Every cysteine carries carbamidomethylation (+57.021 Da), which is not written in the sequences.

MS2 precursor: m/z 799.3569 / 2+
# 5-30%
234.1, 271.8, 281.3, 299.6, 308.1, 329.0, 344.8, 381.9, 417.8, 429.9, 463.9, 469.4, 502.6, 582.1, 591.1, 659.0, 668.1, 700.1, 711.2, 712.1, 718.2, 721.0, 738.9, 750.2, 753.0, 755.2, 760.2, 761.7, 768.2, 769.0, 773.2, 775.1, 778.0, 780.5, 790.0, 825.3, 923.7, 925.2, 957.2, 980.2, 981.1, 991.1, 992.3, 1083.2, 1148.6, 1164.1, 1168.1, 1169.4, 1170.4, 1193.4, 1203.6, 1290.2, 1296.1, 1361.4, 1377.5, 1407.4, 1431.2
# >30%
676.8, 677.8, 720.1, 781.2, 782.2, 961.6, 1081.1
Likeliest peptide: GTSPSSTGYGDASSAPR (prob. 0.99)
Mods: none
Elemental formula: C64H100N20O28
Calculated mass: 1596.7016 Da
Cleavages seen: 5 of 16
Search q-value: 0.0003
Observed mass: 1596.699 Da
Order not fixed by the main ion series: G1-T2, P4-T7, G8-Y9, G10-A15, P16-R17
Peak labels: 676.8 [y14^2], 1081.1 [y11 or b12], 720.1 [y15^2], 1168.1 [b13 or y12], 790.0 [parent-H2O^2], 760.2 [y8], 429.9 [b5 or y4], 980.2 [y10], 271.8 [y2]

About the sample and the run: Species sampled: Ceratopteris richardii. Sample conditions: run type: fraction series; material: frond extract; extract: native extract, size exclusion chromatography. Digestion: trypsin. Instrument used: Orbitrap Fusion. Fragments were measured at unit resolution, so match them within 0.5 m/z.